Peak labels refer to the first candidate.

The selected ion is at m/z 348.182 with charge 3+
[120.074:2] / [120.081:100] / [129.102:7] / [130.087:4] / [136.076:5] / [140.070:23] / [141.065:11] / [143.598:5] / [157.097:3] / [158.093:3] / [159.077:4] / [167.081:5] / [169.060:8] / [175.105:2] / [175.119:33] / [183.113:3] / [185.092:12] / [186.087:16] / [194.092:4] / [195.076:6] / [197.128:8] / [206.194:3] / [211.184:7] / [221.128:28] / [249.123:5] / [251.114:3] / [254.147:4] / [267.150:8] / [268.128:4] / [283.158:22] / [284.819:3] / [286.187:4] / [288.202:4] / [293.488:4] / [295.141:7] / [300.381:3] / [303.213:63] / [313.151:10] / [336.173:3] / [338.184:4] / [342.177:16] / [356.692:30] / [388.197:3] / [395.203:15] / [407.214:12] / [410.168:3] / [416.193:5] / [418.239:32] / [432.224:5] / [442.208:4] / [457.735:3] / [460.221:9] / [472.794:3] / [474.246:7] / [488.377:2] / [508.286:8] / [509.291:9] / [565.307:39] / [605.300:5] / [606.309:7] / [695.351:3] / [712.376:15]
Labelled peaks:
175.119	y1 +R
303.213	y2 +K
418.239	y3 +D
565.307	y4 +F
283.158	y4++
712.376	y5 +F
356.692	y5++
407.214	y6++ +T
457.735	y7++ +T
158.093	y1-NH3
286.187	y2-NH3
143.598	y2-NH3++
695.351	y5-NH3
313.151	b3-H2O
460.221	b4-H2O
342.177	precursor-H2O+++
221.128	int TF-CO
249.123	int TF
267.150	int FF-CO
295.141	int FF
410.168	int FFD
120.081	Imm-F
Top candidate: QTTFFDKR
Estimated probability: 99%
Elemental formula: C47H71N13O14 | Calculated mass: 1041.5243 Da | Intensity explained: 66% | Cleavages seen: 7 of 7 | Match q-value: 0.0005 | Species: Arabidopsis thaliana | Observed mass: 1041.524 Da | Stretches of unproven order: none

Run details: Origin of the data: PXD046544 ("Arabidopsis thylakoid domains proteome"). Species of origin: Arabidopsis thaliana. Digested with trypsin. Which instrument and fragmentation? Q Exactive and HCD.